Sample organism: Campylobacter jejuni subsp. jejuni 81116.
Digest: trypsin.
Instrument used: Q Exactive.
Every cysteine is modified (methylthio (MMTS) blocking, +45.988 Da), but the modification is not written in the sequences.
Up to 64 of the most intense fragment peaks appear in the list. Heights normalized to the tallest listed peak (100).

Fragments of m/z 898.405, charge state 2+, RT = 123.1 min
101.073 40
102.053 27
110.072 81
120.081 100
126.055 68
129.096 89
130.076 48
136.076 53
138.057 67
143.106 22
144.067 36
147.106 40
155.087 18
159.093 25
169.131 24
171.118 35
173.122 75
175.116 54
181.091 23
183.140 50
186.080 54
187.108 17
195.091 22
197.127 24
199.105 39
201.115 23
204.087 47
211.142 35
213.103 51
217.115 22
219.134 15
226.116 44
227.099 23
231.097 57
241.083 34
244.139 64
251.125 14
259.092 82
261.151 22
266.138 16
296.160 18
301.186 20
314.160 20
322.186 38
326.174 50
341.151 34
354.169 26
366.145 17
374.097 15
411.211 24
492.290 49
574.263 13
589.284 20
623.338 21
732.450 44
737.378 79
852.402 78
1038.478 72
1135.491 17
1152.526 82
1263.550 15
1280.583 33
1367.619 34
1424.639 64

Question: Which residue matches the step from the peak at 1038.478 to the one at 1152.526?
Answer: The gap is 114.048, which matches asparagine (N), residue mass 114.043.

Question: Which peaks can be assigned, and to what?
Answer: {"102.053": "a1", "120.081": "immonium F", "159.093": "immonium W", "175.116": "y1", "231.097": "a2", "241.083": "b2-H2O", "259.092": "b2", "322.186": "y2", "354.169": "b3-H2O", "492.290": "y4", "623.338": "y5", "737.378": "y6", "852.402": "y7", "1038.478": "y8", "1135.491": "y9-NH3", "1152.526": "y9", "1263.550": "y10-NH3", "1280.583": "y10", "1367.619": "y11", "1424.639": "y12"}

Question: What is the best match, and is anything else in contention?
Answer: EELGSQNWDNMGIFR 0.99

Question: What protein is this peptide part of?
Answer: L-aspartate oxidase (BEC39_03135, A0A5T1HUI6), residues 487 to 501; it is shared, with other genes numbering 34.

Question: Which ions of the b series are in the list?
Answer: b2.